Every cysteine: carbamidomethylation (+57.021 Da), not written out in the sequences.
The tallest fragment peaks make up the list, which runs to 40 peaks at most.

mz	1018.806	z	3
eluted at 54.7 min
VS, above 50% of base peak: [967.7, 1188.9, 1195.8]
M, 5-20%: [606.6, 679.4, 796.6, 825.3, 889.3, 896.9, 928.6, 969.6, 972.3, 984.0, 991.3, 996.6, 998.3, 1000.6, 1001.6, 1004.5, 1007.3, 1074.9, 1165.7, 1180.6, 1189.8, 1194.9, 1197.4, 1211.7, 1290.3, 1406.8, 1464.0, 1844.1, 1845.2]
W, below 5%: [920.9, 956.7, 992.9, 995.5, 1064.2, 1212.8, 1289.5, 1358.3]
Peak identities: {"928.6": "y10", "1211.7": "y13", "606.6": "y13++", "796.6": "y17++", "825.3": "y18++", "889.3": "y19++", "991.3": "y21++", "1188.9": "y25++", "679.4": "b8", "1406.8": "b15", "1464.0": "b16", "1844.1": "b20", "1064.2": "b23++", "1289.5": "b29-H2O++", "1212.8": "y13 M+1", "1845.2": "b20 M+1"}
Best hit: GLP[+15.9949]GPP[+15.9949]GAP[+15.9949]GPQGFQGPPGEPGEP[+15.9949]GGSGPMGPR (0.35)
Observed mass: 3053.396 Da

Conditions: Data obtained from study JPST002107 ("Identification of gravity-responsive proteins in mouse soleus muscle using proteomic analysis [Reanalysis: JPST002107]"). The sample is from Mus musculus. Experimental condition: strain: C57BL/6J; material: soleus muscle; treatment: hindlimb unloading. Enzyme used for proteolysis: trypsin. The mass spectrometer was LTQ Orbitrap Elite. Fragment tolerance: 0.5 m/z.